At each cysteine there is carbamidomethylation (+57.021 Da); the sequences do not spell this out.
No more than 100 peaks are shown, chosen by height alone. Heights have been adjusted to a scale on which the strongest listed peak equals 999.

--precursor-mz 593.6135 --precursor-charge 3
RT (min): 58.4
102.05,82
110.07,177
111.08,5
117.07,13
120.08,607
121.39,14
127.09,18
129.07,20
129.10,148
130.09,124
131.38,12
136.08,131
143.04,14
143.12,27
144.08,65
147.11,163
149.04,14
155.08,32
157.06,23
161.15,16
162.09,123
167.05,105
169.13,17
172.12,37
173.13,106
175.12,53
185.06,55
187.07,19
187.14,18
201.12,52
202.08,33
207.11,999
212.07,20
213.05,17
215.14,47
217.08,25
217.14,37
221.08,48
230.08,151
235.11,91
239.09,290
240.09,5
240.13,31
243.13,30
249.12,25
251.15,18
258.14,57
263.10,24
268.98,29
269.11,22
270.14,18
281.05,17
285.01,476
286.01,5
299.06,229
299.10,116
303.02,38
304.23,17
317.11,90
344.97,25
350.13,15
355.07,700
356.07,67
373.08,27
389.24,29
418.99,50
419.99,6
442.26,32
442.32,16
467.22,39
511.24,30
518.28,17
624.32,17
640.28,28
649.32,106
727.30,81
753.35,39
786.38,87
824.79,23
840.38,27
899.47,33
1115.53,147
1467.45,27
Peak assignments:
- 147.11: y1
- 389.24: y3
- 518.28: y4
- 649.32: y5
- 786.38: y6
- 899.47: y7
- 1115.53: y9
- 235.11: b2
- 350.13: b3
- 129.10: y1-18
- 130.09: y1-17
- 258.14: y2-18
- 207.11: a2
- 299.10: int DNS-18
- 317.11: int DNS
- 467.22: int SELH
- 102.05: E immonium
- 110.07: H immonium
- 120.08: F immonium
- 111.08: H immonium 13C
Possible peptides:
- SFDNSLSELHMELEK (confident, 99%)
PTMs: none
Chemical formula: C76H119N19O28S
Theoretical neutral mass: 1777.8193 Da
Intensity explained: 45%
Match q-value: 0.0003
Neutral mass: 1777.819 Da
Residues the ladder does not order: S1-F2, N4-L6, S7-E8, L13-E14

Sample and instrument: Sample details: material: cell pellet. Proteins were digested with trypsin. MS used: Q Exactive.